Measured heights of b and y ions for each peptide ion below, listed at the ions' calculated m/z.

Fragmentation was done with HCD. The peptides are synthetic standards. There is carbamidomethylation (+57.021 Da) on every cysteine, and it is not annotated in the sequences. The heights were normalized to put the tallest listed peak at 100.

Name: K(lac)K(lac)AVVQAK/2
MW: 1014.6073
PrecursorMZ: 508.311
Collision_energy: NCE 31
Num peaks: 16
147.113 46 y1+
218.150 97 y2+
308.195 1 y6++
346.208 29 y3+
399.740 1 b6++
401.239 39 b2+
408.253 5 y7++
445.277 24 y4+
472.277 46 b3+
544.345 16 y5+
571.345 26 b4+
615.382 100 y6+
670.413 12 b5+
798.472 5 b6+
815.499 17 y7+
869.509 1 b7+

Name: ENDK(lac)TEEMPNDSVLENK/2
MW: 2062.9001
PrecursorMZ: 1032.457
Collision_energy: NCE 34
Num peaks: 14
147.113 23 y1+
244.093 11 b2+
261.156 39 y2+
390.198 13 y3+
503.282 47 y4+
559.236 8 b4+
602.351 11 y5+
660.284 23 b5+
689.383 31 y6+
918.453 10 y8+
1015.505 100 y9+
1146.546 26 y10+
1404.631 10 y12+
1505.679 11 y13+

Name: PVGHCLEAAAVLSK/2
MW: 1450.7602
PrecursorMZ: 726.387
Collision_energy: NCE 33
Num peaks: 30
147.113 71 y1+
197.128 16 b2+
234.145 95 y2+
254.150 11 b3+
347.229 58 y3+
391.209 19 b4+
432.705 31 b8++
446.297 13 y4+
468.224 47 b9++
503.742 52 b10++
517.334 12 y5+
551.240 16 b5+
553.277 9 b11++
588.372 13 y6+
599.816 20 y11++
628.327 39 y12++
659.409 11 y7+
664.324 15 b6+
677.861 29 y13++
788.451 12 y8+
793.366 21 b7+
864.403 22 b8+
901.535 33 y9+
935.440 35 b9+
1006.477 100 b10+
1061.566 49 y10+
1105.546 59 b11+
1218.630 15 b12+
1255.646 15 y12+
1305.662 8 b13+

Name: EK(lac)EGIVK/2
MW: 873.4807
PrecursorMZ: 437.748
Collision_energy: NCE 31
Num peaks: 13
147.113 100 y1+
246.181 65 y2+
273.168 1 y5++
330.166 13 b2+
359.265 5 y3+
373.226 13 y6++
416.287 45 y4+
459.209 2 b3+
516.230 7 b4+
545.329 73 y5+
629.314 3 b5+
728.383 1 b6+
745.445 7 y6+